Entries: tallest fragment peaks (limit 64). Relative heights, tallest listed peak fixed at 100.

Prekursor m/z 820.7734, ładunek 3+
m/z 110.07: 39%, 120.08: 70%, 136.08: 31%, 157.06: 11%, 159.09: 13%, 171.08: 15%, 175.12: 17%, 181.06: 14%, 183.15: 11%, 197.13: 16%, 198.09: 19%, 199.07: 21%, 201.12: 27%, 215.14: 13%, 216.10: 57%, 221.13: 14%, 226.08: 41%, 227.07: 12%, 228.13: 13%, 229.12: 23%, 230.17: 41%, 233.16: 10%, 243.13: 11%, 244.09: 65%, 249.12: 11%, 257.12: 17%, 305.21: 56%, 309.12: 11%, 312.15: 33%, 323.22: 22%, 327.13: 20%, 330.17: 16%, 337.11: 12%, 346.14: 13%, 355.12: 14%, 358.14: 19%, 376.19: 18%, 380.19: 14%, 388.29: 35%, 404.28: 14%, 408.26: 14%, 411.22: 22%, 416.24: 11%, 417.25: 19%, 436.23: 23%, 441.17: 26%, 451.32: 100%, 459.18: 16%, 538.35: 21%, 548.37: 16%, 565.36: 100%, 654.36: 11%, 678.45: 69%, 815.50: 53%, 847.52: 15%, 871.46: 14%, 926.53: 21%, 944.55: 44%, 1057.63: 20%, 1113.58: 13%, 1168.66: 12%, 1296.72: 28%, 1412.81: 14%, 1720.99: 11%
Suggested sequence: NENTFLDLTVQQIEHLNK[TMTpro] [0.99]
Chemical formula: C102[13C]7H175N27[15N]2O35; Protein: UTP--glucose-1-phosphate uridylyltransferase (Ugp2, Q91ZJ5); Residues: 134-151; Neutral mass: 2459.298 Da; Residues the ladder does not order: N1-E2, F5-T9, V10-Q12
Assigned peaks:
m/z 110.07: 39% <immonium H>, 120.08: 70% <immonium F>, 136.08: 31% <?>, 157.06: 11% <?>, 159.09: 13% <?>, 171.08: 15% <?>, 175.12: 17% <?>, 181.06: 14% <?>, 183.15: 11% <?>, 197.13: 16% <internal-LT-H2O>, 198.09: 19% <?>, 199.07: 21% <?>, 201.12: 27% <internal-TV>, 215.14: 13% <internal-LT>, 216.10: 57% <a2>, 221.13: 14% <internal-TF-CO>, 226.08: 41% <b2-H2O>, 227.07: 12% <b2-NH3>, 228.13: 13% <internal-VQ>, 229.12: 23% <internal-LD>, 230.17: 41% <?>, 233.16: 10% <?>, 243.13: 11% <internal-IE>, 244.09: 65% <b2>, 249.12: 11% <internal-TF>, 257.12: 17% <internal-QQ>, 305.21: 56% <whole tag>, 309.12: 11% <?>, 312.15: 33% <internal-DLT-H2O>, 323.22: 22% <?>, 327.13: 20% <?>, 330.17: 16% <internal-DLT>, 337.11: 12% <?>, 346.14: 13% <?>, 355.12: 14% <?>, 358.14: 19% <b3>, 376.19: 18% <internal-FLD>, 380.19: 14% <internal-IEH>, 388.29: 35% <?>, 404.28: 14% <?>, 408.26: 14% <y4++>, 411.22: 22% <?>, 416.24: 11% <?>, 417.25: 19% <?>, 436.23: 23% <?>, 441.17: 26% <b4-H2O>, 451.32: 100% <y1>, 459.18: 16% <b4>, 538.35: 21% <?>, 548.37: 16% <?>, 565.36: 100% <y2>, 654.36: 11% <?>, 678.45: 69% <y3>, 815.50: 53% <y4>, 847.52: 15% <?>, 871.46: 14% <?>, 926.53: 21% <y5-H2O>, 944.55: 44% <y5>, 1057.63: 20% <y6>, 1113.58: 13% <?>, 1168.66: 12% <y7-NH3>, 1296.72: 28% <y8-NH3>, 1412.81: 14% <y9>, 1720.99: 11% <?>

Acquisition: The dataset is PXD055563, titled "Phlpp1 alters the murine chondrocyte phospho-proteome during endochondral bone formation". Taxon: Mus musculus. Recorded for this sample: material: chondrocytes; extract: total protein (unenriched); fraction: 12. Proteins were cut into peptides with trypsin. Instrument: Orbitrap Fusion Lumos.